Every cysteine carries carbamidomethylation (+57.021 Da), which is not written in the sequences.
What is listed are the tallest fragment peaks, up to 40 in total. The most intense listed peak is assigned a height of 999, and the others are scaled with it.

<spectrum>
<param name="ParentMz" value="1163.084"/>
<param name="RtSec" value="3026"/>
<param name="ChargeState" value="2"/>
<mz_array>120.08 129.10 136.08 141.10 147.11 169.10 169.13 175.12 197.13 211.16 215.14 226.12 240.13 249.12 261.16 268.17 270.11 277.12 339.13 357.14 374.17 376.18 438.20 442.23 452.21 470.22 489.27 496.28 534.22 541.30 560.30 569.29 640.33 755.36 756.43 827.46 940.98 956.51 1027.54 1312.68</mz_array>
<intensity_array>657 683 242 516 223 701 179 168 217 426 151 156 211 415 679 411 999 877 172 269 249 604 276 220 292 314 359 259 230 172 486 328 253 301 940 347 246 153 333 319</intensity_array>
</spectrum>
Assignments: 147.11: y1 | 261.16: y2 | 376.18: y3 | 489.27: y4 | 560.30: y5 | 756.43: y7 | 827.46: y8 | 956.51: y9 | 1027.54: y10 | 1312.68: y13 | 940.98: y19++ | 277.12: b2 | 374.17: b3 | 129.10: y1-H2O | 249.12: a2 | 141.10: int(PA-CO) | 169.10: int(PA) | 169.13: int(PV-CO) | 197.13: int(PV) | 226.12: int(APG) | 268.17: int(APV) | 270.11: int(PGD) | 357.14: int(PGDS) | 438.20: int(PAPGD) | 470.22: int(PGDSL) | 496.28: int(PVAID) | 569.29: int(PGDSLV) | 120.08: imm. F
Proposed peptide: FEPAPGDSLVADVAEAPVAIDNK
ID confidence: confident
Mods: none | Formula: C103H161N25O36 | Calculated monoisotopic mass: 2324.1536 Da | Explained intensity: 81% | Backbone bonds with an ion: 13 of 22 | Measured neutral mass: 2324.153 Da

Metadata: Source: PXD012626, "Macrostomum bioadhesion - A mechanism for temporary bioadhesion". Origin (species): Macrostomum lignano. Sample conditions: strain: DV1. The proteins were cleaved with trypsin. Instrument = Q Exactive; fragmentation = HCD.